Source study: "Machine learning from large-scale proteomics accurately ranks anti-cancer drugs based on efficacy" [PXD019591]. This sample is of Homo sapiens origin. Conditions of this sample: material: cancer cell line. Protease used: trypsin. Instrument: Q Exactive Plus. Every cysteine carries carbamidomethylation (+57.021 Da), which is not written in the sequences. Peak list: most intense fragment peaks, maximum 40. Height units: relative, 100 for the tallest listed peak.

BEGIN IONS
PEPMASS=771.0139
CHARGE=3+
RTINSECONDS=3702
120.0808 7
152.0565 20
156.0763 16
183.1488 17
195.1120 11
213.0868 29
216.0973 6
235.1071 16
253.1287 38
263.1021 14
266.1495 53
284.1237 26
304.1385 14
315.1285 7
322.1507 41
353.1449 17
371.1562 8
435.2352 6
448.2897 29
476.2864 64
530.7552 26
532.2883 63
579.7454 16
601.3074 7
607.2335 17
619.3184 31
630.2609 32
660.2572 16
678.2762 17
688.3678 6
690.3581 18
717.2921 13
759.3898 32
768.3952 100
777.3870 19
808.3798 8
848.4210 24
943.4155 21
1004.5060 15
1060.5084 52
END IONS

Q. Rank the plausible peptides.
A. DFTNEAPPAPLPDASASPLS(ph)PH
ID confidence: 0.99

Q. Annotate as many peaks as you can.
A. 120.0808 -> Imm-F, 156.0763 -> y1, 195.1120 -> internal PP, 213.0868 -> internal PD, 216.0973 -> internal TN, 235.1071 -> a2, 253.1287 -> y2, 263.1021 -> b2, 266.1495 -> internal APP, 284.1237 -> internal PDA, 315.1285 -> internal NEA, 322.1507 -> y3-H3PO4, 371.1562 -> internal PDAS, 435.2352 -> y4-H3PO4, 476.2864 -> internal PPAPL, 530.7552 -> y11-H3PO4++, 532.2883 -> y5-H3PO4, 579.7454 -> y11++, 607.2335 -> b5, 619.3184 -> y6-H3PO4, 630.2609 -> y5, 660.2572 -> b6-H2O, 678.2762 -> b6, 690.3581 -> y7-H3PO4, 717.2921 -> y6, 768.3952 -> y16-H3PO4++, 777.3870 -> y8-H3PO4, 808.3798 -> y16-H2O++, 848.4210 -> y9-H3PO4, 943.4155 -> b9, 1060.5084 -> y11-H3PO4

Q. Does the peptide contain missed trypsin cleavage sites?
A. Zero.

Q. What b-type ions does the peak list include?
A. b2, b5, b6 and b9.

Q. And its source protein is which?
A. Myosin phosphatase Rho-interacting protein (MPRIP, Q6WCQ1), residues 346 to 367.

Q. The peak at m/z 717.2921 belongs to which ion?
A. The peak at m/z 717.2921 is the ion y6, which here means the last 6 residues (SPLSPH), charge 1+.